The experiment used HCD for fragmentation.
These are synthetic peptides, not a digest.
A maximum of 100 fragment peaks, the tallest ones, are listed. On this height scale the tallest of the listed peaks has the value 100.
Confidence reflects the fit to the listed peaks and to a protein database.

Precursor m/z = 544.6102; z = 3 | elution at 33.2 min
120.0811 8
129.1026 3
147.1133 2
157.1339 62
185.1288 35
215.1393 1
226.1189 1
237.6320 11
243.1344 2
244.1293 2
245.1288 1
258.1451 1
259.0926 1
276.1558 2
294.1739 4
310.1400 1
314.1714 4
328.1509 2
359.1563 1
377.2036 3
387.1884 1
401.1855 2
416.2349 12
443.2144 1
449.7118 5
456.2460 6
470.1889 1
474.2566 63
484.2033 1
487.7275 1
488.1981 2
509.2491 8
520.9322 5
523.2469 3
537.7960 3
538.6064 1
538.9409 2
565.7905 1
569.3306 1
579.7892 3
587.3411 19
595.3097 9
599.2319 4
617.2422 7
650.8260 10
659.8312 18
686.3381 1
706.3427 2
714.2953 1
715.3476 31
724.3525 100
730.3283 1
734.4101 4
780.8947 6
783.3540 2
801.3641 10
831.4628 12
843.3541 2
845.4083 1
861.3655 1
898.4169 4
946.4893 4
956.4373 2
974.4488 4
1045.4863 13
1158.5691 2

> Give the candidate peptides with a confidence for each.
ALEEDKDPFLPTEK (prob. 99%)

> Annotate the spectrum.
120.0811  immonium F
129.1026  y1-H2O
147.1133  y1
157.1339  a2
185.1288  b2
215.1393  internal-LE-CO
237.6320  y4++
243.1344  internal-LE
244.1293  internal-DK
245.1288  internal-PF
258.1451  y2-H2O
259.0926  internal-EE
276.1558  y2
294.1739  y5++
310.1400  internal-PTE-H2O
314.1714  b3
328.1509  internal-PTE
359.1563  internal-DKD
377.2036  y3
401.1855  b7++
416.2349  y7++
443.2144  b4
449.7118  b8++
456.2460  y4-H2O
474.2566  y4
488.1981  internal-EDKD
520.9322  y13+++
523.2469  b9++
537.7960  y9++
538.6064  parent-H2O+++
538.9409  parent-NH3+++
569.3306  y5-H2O
579.7892  b10++
587.3411  y5
595.3097  y10++
650.8260  y11-H2O++
659.8312  y11++
686.3381  b6
715.3476  y12-H2O++
724.3525  y12++
734.4101  y6
780.8947  y13++
783.3540  b7-H2O
801.3641  b7
831.4628  y7
898.4169  b8
946.4893  y8
1045.4863  b9
1158.5691  b10